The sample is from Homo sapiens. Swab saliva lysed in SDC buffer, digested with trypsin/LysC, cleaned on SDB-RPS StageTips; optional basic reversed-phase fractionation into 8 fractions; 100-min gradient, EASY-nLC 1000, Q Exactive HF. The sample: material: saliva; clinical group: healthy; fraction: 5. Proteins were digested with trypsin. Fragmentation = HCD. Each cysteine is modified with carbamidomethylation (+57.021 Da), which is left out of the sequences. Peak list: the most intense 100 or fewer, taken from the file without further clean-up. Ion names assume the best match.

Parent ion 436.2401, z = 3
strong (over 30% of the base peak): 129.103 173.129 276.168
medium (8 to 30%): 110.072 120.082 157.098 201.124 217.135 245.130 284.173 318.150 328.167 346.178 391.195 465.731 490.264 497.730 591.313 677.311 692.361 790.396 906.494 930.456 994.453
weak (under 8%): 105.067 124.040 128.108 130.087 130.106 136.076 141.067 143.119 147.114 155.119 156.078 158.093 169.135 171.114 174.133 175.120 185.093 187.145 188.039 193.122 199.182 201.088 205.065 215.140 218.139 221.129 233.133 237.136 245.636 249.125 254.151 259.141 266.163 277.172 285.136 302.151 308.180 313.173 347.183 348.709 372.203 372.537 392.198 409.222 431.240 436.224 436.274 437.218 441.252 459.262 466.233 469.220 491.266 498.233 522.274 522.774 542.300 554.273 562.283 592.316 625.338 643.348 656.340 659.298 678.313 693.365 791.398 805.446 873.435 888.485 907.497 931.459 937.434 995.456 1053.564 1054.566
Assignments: [(175.12, "y1"), (276.17, "y2"), (391.20, "y3"), (490.26, "y4"), (245.64, "y4++"), (591.31, "y5"), (692.36, "y6"), (805.45, "y7"), (906.49, "y8"), (1053.56, "y9"), (157.10, "b2"), (254.15, "b3"), (158.09, "y1-NH3"), (259.14, "y2-NH3"), (888.49, "y8-H2O"), (129.10, "a2"), (328.17, "int(PFT-H2O)"), (346.18, "int(PFT)"), (459.26, "int(PFTL)"), (120.08, "immonium F"), (130.11, "a2 isotope"), (277.17, "y2 isotope"), (347.18, "int(PFT) isotope"), (392.20, "y3 isotope"), (491.27, "y4 isotope"), (592.32, "y5 isotope"), (693.37, "y6 isotope"), (907.50, "y8 isotope"), (1054.57, "y9 isotope")]
Best match: GVPFTLTTVDTR, near certain, 99%
Theoretical neutral mass: 1305.6929 Da; Protein: Chloride intracellular channel protein 3 (CLIC3, O95833); Protein's organism: Homo sapiens; Order taken from the database: G1-V2